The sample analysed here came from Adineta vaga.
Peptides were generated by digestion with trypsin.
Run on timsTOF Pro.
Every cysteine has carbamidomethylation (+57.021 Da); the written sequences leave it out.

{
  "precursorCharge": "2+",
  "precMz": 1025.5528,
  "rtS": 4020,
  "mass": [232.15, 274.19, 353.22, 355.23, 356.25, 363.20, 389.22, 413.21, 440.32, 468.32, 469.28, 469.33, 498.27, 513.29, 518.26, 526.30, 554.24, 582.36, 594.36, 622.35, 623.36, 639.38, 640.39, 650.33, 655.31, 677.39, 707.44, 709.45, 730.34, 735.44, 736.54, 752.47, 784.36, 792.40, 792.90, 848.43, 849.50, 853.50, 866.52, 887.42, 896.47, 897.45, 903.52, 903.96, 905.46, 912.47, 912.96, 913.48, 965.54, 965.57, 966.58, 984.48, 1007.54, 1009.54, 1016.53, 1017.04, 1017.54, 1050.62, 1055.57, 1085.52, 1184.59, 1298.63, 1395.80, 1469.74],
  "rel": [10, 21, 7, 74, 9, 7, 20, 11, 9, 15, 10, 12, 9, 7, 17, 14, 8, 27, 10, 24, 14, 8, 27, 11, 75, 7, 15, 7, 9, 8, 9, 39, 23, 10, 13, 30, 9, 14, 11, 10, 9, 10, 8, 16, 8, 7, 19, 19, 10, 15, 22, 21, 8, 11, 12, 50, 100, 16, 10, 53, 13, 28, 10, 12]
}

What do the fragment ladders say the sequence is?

From precursor m/z 1025.5528 and charge 2+, the neutral mass comes to 2049.091 Da.

y series from the C-terminal end, starting value H2O + H+ (19.018):
y2 274.19: +255.17 = possibly R + V (order not shown)
y3 389.22: +115.03 = D
y4 518.26: +129.04 = E
y5 655.31: +137.05 = H
y6 784.36: +129.05 = E
y7 897.45: +113.09 = L/I
y8 984.48: +87.03 = S
y9 1085.52: +101.04 = T
y10 1184.59: +99.07 = V
y11 1298.63: +114.04 = N
Step from the last y ion to MH+: 751.47 = a gap (residues unknown)

b ladder, read from the N-terminal end, beginning with a proton (1.007):
b(n) 355.23: +354.22 = a gap (residues unknown)
b(n) 468.32: +113.09 = L/I
b(n) 582.36: +114.04 = N
b(n) 639.38: +57.02 = G
b(n) 752.47: +113.09 = L/I
b(n) 866.52: +114.05 = N
b(n) 965.57: +99.05 = V
b(n) 1395.80: +430.23 = a gap (residues unknown)

Reading, N- to C-terminus: <354.22>LNGLNVTSLEHED<255.17> (unresolved stretches are given as masses). Leu and Ile weigh the same, so both are written L.

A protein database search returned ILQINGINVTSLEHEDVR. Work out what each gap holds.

ILQ weighs 354.227, for the gap of 354.22.
VR weighs 255.170, for the gap of 255.17.
Whole peptide: calculated 2049.085 Da, measured 2049.091.

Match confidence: 99%
Peaks accounted for:
* 274.19 = y2
* 355.23 = b3
* 389.22 = y3
* 440.32 = a4
* 468.32 = b4
* 469.28 = internal LQIN
* 518.26 = y4
* 582.36 = b5
* 622.35 = b6-NH3
* 639.38 = b6
* 655.31 = y5
* 735.44 = b7-NH3
* 752.47 = b7
* 784.36 = y6
* 848.43 = y15++
* 849.50 = b8-NH3
* 866.52 = b8
* 897.45 = y7
* 903.96 = y16-NH3++
* 912.47 = y16++
* 965.57 = b9
* 984.48 = y8
* 1016.53 = precursor-H2O++
* 1017.04 = precursor-NH3++
* 1017.54 = precursor-NH3++ M+1
* 1085.52 = y9
* 1184.59 = y10
* 1298.63 = y11
* 1395.80 = b13